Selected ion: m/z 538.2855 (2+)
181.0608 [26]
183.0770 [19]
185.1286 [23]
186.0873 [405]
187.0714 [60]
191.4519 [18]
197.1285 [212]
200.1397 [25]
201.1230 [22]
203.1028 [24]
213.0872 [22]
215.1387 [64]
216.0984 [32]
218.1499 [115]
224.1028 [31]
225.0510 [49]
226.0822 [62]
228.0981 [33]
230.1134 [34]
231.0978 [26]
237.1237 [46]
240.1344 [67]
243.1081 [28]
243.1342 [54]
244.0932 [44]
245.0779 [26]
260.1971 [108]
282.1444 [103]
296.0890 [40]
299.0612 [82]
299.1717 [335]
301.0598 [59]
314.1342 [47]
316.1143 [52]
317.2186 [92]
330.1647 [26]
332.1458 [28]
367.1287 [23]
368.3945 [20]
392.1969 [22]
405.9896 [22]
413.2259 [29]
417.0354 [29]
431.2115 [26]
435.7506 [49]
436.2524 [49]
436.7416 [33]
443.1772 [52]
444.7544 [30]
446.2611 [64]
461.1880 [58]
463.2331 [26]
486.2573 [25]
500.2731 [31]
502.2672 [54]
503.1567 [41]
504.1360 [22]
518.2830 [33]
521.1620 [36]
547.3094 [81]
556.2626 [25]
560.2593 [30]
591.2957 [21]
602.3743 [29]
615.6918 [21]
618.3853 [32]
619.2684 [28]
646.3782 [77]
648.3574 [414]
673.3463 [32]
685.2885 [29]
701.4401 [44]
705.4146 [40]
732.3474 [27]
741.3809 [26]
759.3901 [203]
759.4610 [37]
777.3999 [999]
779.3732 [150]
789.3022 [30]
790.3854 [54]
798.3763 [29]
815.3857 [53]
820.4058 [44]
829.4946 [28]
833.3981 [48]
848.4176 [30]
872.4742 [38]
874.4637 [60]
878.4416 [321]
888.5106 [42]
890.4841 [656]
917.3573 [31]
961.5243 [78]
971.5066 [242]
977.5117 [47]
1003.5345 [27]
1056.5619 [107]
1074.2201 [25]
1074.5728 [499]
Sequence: NAIETTEVAK
Posterior probability: 99%
Competing matches: -
Mods: none
Elemental formula: C45H78N12O18
Calculated monoisotopic mass: 1074.5557 Da
Bond coverage: 8 of 9
From protein: Calcineurin subunit B (CNB1, P25296)
Residues: 158-167
Taxon: Saccharomyces cerevisiae
Precursor neutral mass: 1074.556 Da
Matched peaks: 218.1499 (y2); 317.2186 (y3); 446.2611 (y4); 547.3094 (y5); 648.3574 (y6); 777.3999 (y7); 890.4841 (y8); 961.5243 (y9); 186.0873 (b2); 299.1717 (b3); 200.1397 (y2-H2O); 201.1230 (y2-NH3); 759.3901 (y7-H2O); 872.4742 (y8-H2O); 436.7416 (y8-H2O++); 282.1444 (b3-NH3); 185.1286 (internal AI); 203.1028 (internal TT); 213.0872 (internal ET-H2O); 215.1387 (internal IE-CO); 231.0978 (internal ET); 243.1342 (internal IE); 314.1342 (internal ETT-H2O); 330.1647 (internal TEV); 332.1458 (internal ETT); 431.2115 (internal TTEV); 461.1880 (internal ETTE)

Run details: This one is from Saccharomyces cerevisiae. The sample was digested using trypsin. The data come from Orbitrap Fusion Lumos. Fragments with a clear isotope pattern were recalculated as singly charged ions.